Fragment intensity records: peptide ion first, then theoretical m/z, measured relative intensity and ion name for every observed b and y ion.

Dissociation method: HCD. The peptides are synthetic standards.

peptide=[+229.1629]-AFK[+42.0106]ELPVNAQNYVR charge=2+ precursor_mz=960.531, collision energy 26
175.1190 35% (y1)
274.1874 5% (y2)
301.2073 62% (b1)
437.2507 6% (y3)
448.2757 36% (b2)
551.2936 6% (y4)
618.3813 43% (b3)
621.3582 7% (b9²⁺)
679.3522 6% (y5)
742.4089 4% (b11²⁺)
747.4238 81% (b4)
750.3893 9% (y6)
823.9406 9% (b12²⁺)
860.5079 100% (b5)
864.4323 9% (y7)
957.5607 4% (b6)
963.5007 4% (y8)
1056.6292 14% (b7)
1060.5535 92% (y9)
1170.6720 5% (b8)
1173.6375 29% (y10)
1241.7091 4% (b9)
1302.6801 20% (y11)
1369.7677 2% (b10)
1472.7856 10% (y12)
1619.8540 7% (y13)

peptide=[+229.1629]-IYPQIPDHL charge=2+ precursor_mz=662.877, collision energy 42
269.1608 52% (y2)
343.2543 63% (b1)
384.1878 10% (y3)
481.2405 19% (y4)
506.3176 100% (b2)
594.3246 2% (y5)
603.3704 7% (b3)
731.4290 64% (b4)
819.4359 1% (y7)
844.5130 12% (b5)
1056.5928 4% (b7)

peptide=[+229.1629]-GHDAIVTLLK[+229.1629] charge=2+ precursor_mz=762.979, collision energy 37
287.1917 20% (b1)
362.2030 6% (b5²⁺)
376.2757 49% (y1)
411.7372 1% (b6²⁺)
424.2506 16% (b2)
462.2610 2% (b7²⁺)
489.3598 30% (y2)
539.2775 100% (b3)
602.4438 17% (y3)
610.3146 64% (b4)
703.4915 33% (y4)
723.3987 52% (b5)
802.5599 27% (y5)
822.4671 30% (b6)
915.6440 10% (y6)
923.5148 16% (b7)
986.6812 19% (y7)
1036.5989 11% (b8)
1101.7081 7% (y8)
1149.6830 8% (b9)
1238.7670 3% (y9)

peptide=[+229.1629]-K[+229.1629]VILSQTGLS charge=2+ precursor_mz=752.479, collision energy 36
106.0499 1% (y1)
219.1339 8% (y2)
377.2031 4% (y4)
500.3520 42% (b5²⁺)
564.3813 69% (b6²⁺)
587.4281 15% (b1)
614.9051 52% (b7²⁺)
643.4158 100% (b8²⁺)
686.4965 16% (b2)
699.9579 14% (b9²⁺)
799.5806 14% (b3)
912.6647 11% (b4)
999.6967 8% (b5)
1127.7552 5% (b6)
1228.8030 2% (b7)
1285.8243 4% (b8)

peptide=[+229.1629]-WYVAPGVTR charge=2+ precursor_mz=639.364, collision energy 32
175.1190 62% (y1)
276.1666 7% (y2)
416.2495 71% (b1)
432.2565 2% (y4)
529.3093 38% (y5)
579.3129 51% (b2)
600.3464 38% (y6)
678.3813 62% (b3)
699.4148 44% (y7)
749.4184 99% (b4)
846.4711 2% (b5)
862.4781 100% (y8)
903.4926 34% (b6)
1002.5610 21% (b7)
1103.6086 16% (b8)

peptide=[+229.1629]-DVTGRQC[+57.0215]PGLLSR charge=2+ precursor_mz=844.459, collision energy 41
175.1190 96% (y1)
262.1510 18% (y2)
345.1971 92% (b1)
375.2350 11% (y3)
443.7508 7% (b6²⁺)
444.2656 30% (b2)
488.3191 4% (y4)
523.7662 9% (b7²⁺)
543.7955 3% (y9²⁺)
545.3132 23% (b3)
572.3062 8% (y10²⁺)
600.8033 32% (b9²⁺)
602.3347 17% (b4)
622.8300 9% (y11²⁺)
642.3933 50% (y6)
657.3453 24% (b10²⁺)
672.3643 100% (y12²⁺)
713.8873 16% (b11²⁺)
757.4034 13% (b12²⁺)
758.4358 13% (b5)
802.4240 29% (y7)
886.4944 6% (b6)
930.4825 29% (y8)
1046.5250 5% (b7)
1143.5778 4% (b8)
1200.5992 7% (b9)
1313.6833 4% (b10)
1513.7994 26% (b12)

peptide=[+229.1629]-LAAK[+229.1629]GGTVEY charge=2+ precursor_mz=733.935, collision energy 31
182.0812 1% (y1)
311.1237 2% (y2)
343.2543 23% (b1)
414.2914 13% (b2)
450.3076 6% (b5²⁺)
478.8183 8% (b6²⁺)
485.3285 9% (b3)
529.3422 46% (b7²⁺)
578.8763 55% (b8²⁺)
643.3976 100% (b9²⁺)
842.5864 3% (b4)
899.6078 3% (b5)
956.6293 2% (b6)
982.5406 11% (y7)
1053.5778 14% (y8)
1057.6770 5% (b7)
1124.6149 36% (y9)
1156.7454 3% (b8)

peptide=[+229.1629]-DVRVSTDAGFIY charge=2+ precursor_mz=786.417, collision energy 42
182.0812 13% (y1)
295.1652 6% (y2)
345.1971 33% (b1)
444.2656 15% (b2)
501.7745 100% (b7²⁺)
537.2931 19% (b8²⁺)
565.8038 55% (b9²⁺)
600.3667 6% (b3)
614.3220 4% (y11²⁺)
639.3380 12% (b10²⁺)
1002.5417 44% (b7)
1073.5789 8% (b8)
1130.6003 36% (b9)
1227.6368 17% (y11)
1277.6687 8% (b10)

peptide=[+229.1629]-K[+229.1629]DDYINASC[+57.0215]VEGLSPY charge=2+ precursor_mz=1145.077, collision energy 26
182.0812 1% (y1)
279.1339 38% (y2)
366.1660 17% (y3)
587.4281 2% (b1)
665.3141 3% (y6)
683.3744 2% (b8²⁺)
702.4550 5% (b2)
763.3897 12% (b9²⁺)
812.9239 20% (b10²⁺)
817.4820 12% (b3)
877.4452 37% (b11²⁺)
905.9559 53% (b12²⁺)
962.4980 63% (b13²⁺)
980.5453 2% (b4)
1006.0140 100% (b14²⁺)
1054.5404 2% (b15²⁺)
1093.6294 5% (b5)
1207.6724 2% (b6)
1278.7095 3% (b7)
1365.7415 2% (b8)
1624.8405 1% (b10)

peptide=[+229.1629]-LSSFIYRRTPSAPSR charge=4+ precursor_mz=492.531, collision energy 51
175.1190 100% (y1)
180.1055 9% (y3²⁺)
262.1510 24% (y2)
307.6665 2% (y6²⁺)
343.2543 55% (b1)
359.2037 51% (y3)
418.2503 3% (b8³⁺)
430.2408 9% (y4)
430.2863 55% (b2)
436.2408 3% (y8²⁺)
484.2686 2% (y12³⁺)
513.2944 5% (b11³⁺)
514.2914 1% (y9²⁺)
517.3184 69% (b3)
542.2900 3% (y14³⁺)
548.8213 4% (b7²⁺)
614.3256 24% (y6)
652.3651 1% (y11²⁺)
664.3867 23% (b4)
677.3956 2% (b9²⁺)
715.3734 6% (y7)
769.4153 1% (y13²⁺)
777.4708 7% (b5)
940.5341 2% (b6)

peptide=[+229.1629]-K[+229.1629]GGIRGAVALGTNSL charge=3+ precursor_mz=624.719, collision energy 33
132.1019 16% (y1)
219.1339 52% (y2)
294.2177 3% (b1²⁺)
333.1768 8% (y3)
434.2245 2% (y4)
485.8317 5% (b5²⁺)
491.2460 2% (y5)
549.8610 8% (b7²⁺)
599.3953 29% (b8²⁺)
634.9138 95% (b9²⁺)
691.4558 84% (b10²⁺)
719.9666 100% (b11²⁺)
770.4904 79% (b12²⁺)
827.5118 77% (b13²⁺)
871.0279 11% (b14²⁺)

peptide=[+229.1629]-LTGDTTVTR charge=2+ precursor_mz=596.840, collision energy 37
175.1190 52% (y1)
276.1666 8% (y2)
343.2543 29% (b1)
375.2350 6% (y3)
444.3019 11% (b2)
476.2827 6% (y4)
501.3234 6% (b3)
577.3304 100% (y5)
616.3503 80% (b4)
692.3574 4% (y6)
717.3980 30% (b5)
749.3788 14% (y7)
818.4457 60% (b6)
850.4265 52% (y8)
917.5141 21% (b7)
1018.5618 19% (b8)